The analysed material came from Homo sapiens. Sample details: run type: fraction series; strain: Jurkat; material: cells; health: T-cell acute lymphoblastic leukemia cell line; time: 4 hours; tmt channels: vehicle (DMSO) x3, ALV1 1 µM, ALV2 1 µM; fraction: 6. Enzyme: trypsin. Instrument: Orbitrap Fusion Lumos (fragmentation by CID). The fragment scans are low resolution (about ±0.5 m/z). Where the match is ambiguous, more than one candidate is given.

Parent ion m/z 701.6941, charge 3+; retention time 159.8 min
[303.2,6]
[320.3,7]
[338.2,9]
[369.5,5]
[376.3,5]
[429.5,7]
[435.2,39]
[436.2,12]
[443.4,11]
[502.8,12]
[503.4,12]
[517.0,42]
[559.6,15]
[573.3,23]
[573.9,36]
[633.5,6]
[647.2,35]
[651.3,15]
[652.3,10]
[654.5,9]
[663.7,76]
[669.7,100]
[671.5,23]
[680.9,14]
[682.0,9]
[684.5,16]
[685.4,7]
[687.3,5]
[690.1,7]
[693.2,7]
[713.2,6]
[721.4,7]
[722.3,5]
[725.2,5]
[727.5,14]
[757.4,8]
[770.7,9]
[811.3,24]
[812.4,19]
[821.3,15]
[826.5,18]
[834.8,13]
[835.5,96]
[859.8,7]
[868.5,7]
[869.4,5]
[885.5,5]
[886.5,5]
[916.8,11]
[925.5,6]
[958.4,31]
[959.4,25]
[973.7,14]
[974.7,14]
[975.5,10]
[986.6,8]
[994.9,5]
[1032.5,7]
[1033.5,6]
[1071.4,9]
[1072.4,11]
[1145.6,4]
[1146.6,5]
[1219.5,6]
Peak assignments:
435.2 y3
436.2 y3 isotope
443.4 b6++
517.0 b7++
573.3 b8++
647.2 b9++
651.3 y5
663.7 b14+++
721.4 b5-NH3
770.7 b11++
811.3 y6
834.8 b12++
868.5 b6-NH3
885.5 b6
916.8 b13++
958.4 y7
1032.5 b7
1033.5 b7 isotope
1071.4 y8
1145.6 b8
Rank 1: (+229.16)-RPPSAFFLFC(+57.02)SEYRP (confidence 99%)
Formula: C96[13C]4H144N23[15N]O24S; Calculated monoisotopic mass: 2102.0611 Da; Mass error: -0.3 ppm; Share of listed intensity explained: 38%; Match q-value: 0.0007; Protein: High mobility group protein B1 (HMGB1, P09429); Organism: Homo sapiens; Observed mass: 2102.060 Da; Termini: one end was not made by the enzyme